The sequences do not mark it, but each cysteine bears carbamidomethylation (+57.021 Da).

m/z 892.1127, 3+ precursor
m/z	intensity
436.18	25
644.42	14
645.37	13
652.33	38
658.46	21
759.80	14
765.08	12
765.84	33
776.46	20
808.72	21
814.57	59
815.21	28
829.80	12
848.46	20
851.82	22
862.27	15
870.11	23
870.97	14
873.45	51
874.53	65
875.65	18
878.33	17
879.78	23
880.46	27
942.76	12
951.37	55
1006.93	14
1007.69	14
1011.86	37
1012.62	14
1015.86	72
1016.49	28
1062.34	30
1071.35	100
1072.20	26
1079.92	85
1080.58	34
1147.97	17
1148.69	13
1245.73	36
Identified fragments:
y5	652.33
y8	951.37
y11^2	658.46
y14^2	829.80
y17^2	1015.86
y18^2	1079.92
y19^2	1147.97
y19^3	765.84
y21^3	848.46
b5	644.42
b8	1016.49
b14^2	862.27
b17^2	1011.86
b21^2	1245.73
Interpretation: MTFK[Label:13C(6)15N(2)]QEENTIEVVR[Label:13C(6)15N(4)]PSDSK[Label:13C(6)15N(2)]EDR[Label:13C(6)15N(4)] [0.90]
Mods: a heavy SILAC label on K4, a heavy SILAC label on R14, a heavy SILAC label on K19 and a heavy SILAC label on R22
Chemical formula: C86[13C]24H180N20[15N]12O41S
Theoretical neutral mass: 2673.3154 Da
Matched intensity: 40%
Source protein: Large ribosomal subunit protein uL6 (rplF, A6QJ77)
Position in protein: 41-62
Protein's organism: Staphylococcus aureus
Neutral mass: 2673.316 Da

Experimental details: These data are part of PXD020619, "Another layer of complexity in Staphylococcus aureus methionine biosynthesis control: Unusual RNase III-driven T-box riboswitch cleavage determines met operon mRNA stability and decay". The sample was obtained from Staphylococcus aureus subsp. aureus str. Newman. Protein cleavage by trypsin. The data were collected using CID fragmentation. The fragment scans are low resolution (about ±0.5 m/z).